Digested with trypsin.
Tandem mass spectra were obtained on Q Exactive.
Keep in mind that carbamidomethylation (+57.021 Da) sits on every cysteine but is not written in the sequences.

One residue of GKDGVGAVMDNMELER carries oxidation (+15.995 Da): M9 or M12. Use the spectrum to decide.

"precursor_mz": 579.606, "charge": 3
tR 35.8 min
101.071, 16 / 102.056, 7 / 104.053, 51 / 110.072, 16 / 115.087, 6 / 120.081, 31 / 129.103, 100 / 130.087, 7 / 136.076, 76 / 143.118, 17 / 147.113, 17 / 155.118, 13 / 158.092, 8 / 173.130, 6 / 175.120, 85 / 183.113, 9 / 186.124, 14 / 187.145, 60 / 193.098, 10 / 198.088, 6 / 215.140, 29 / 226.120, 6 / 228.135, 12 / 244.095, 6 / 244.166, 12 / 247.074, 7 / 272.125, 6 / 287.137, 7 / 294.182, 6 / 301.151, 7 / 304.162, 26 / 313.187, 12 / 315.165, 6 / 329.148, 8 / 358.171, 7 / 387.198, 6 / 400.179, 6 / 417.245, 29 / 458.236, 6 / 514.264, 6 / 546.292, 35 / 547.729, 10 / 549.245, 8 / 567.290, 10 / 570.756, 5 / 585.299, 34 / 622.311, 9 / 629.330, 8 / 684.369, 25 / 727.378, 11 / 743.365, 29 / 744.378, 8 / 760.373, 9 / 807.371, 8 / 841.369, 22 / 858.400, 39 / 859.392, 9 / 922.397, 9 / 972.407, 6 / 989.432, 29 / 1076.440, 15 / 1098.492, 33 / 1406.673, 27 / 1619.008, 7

The ion evidence from y6 at 807.371 and y7 at 922.397 matches a modified M12 and not a modification on M9. The peptide is GKDGVGAVMDNM[+15.9949]ELER; the site is M12.

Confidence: very high, 99%
Labelled peaks: 175.120 y1 | 104.053 Imm-M | 858.400 y7-CH4SO | 546.292 y4 | 585.299 b7 | 743.365 y6-CH4SO | 417.245 y3 | 989.432 y8-CH4SO | 304.162 y2 | 684.369 b8 | 186.124 b2 | 228.135 internal-VGA | 567.290 b7-H2O | 922.397 y7 | 629.330 y5-CH4SO | 158.092 y1-NH3 | 329.148 internal-DGVG | 807.371 y6 | 301.151 b3 | 102.056 Imm-E | 287.137 y2-NH3 | 358.171 b4 | 272.125 internal-DGV | 514.264 b6